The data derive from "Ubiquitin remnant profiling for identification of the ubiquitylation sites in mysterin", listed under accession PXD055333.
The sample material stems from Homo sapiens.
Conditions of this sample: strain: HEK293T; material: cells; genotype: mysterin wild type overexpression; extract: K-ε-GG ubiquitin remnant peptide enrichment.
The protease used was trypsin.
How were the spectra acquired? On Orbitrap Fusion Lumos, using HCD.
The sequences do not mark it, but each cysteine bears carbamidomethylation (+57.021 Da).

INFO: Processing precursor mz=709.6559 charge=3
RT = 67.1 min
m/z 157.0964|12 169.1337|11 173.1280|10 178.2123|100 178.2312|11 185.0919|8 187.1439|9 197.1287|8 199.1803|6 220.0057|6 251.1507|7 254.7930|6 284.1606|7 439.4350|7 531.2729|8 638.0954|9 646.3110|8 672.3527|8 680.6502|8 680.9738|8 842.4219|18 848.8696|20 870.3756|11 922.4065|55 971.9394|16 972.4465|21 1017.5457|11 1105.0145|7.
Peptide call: SPVFSAMFEHEMEESK[GG]K
How sure: 55%
Could also be: SPVFSAMFEHEMEESKK[GG], 5%
Assigned peaks under the best match:
848.8696 → y13++
922.4065 → y14++ +F
971.9394 → y15++ +V
680.6502 → y16+++ +P
185.0919 → b2+ +SP
284.1606 → b3+ +V
157.0964 → a2+
972.4465 → y15++ isotope